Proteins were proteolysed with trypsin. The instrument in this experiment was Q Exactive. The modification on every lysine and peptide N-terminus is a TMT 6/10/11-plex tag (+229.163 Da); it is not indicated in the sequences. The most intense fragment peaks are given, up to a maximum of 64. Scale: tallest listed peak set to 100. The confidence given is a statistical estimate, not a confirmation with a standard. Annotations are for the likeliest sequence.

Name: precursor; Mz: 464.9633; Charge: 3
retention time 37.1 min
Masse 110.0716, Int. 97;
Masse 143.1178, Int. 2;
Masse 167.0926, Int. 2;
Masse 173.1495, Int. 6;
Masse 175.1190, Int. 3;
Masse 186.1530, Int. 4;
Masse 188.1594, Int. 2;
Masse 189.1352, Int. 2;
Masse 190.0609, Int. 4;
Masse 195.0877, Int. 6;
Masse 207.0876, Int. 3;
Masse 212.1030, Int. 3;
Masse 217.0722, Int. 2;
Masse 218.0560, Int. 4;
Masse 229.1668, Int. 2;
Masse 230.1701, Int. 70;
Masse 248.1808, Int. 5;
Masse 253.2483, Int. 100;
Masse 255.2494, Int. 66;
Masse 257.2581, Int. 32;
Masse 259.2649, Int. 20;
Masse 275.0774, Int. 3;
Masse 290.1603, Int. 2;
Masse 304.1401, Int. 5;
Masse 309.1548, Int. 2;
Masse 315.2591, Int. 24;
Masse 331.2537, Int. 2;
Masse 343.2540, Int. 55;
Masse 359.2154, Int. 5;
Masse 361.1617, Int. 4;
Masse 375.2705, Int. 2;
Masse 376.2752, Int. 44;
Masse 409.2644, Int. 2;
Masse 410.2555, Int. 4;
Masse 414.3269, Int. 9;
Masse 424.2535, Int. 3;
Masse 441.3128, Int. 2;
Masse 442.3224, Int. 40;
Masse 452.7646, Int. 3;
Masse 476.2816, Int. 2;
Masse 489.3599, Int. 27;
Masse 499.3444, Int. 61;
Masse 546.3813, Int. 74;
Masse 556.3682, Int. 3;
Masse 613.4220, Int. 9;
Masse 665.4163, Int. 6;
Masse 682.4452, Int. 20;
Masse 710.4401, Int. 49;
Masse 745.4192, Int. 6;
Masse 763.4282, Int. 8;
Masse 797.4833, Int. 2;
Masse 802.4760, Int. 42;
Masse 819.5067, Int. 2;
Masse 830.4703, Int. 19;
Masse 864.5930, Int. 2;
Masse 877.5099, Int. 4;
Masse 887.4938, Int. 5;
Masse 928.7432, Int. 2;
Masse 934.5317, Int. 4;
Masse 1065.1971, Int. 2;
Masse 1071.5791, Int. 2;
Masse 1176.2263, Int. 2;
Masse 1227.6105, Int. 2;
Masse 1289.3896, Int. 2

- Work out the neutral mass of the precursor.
  M = (m/z − 1.00728) × 3 = 1391.868 Da.

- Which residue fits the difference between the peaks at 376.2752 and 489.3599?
  That is a gap of 113.0847, so it matches leucine or isoleucine (L/I) (residue mass 113.0841).

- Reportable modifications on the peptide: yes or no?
  None.

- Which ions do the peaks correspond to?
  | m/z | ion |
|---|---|
| 110.0716 | H immonium |
| 167.0926 | internal HG-CO |
| 195.0877 | internal HG |
| 212.1030 | internal PN |
| 230.1701 | tag ion |
| 315.2591 | a1 |
| 343.2540 | b1 |
| 376.2752 | y1 |
| 414.3269 | a2 |
| 424.2535 | b6++ |
| 442.3224 | b2 |
| 452.7646 | b7++ |
| 476.2816 | y7++ |
| 489.3599 | y2 |
| 499.3444 | b3 |
| 546.3813 | y3 |
| 682.4452 | a5 |
| 710.4401 | b5 |
| 797.4833 | y5 |
| 830.4703 | b6-NH3 |
| 877.5099 | y6-NH3 |
| 887.4938 | b7-NH3 |
| 934.5317 | y7-NH3 |

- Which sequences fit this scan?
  {"LVGPNHGLK": "almost certain"}

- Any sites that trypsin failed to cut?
  Missed cleavages: none.

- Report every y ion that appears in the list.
  y1, y2, y3, y5 and y7.

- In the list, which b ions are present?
  b1, b2, b3, b5, b6 and b7.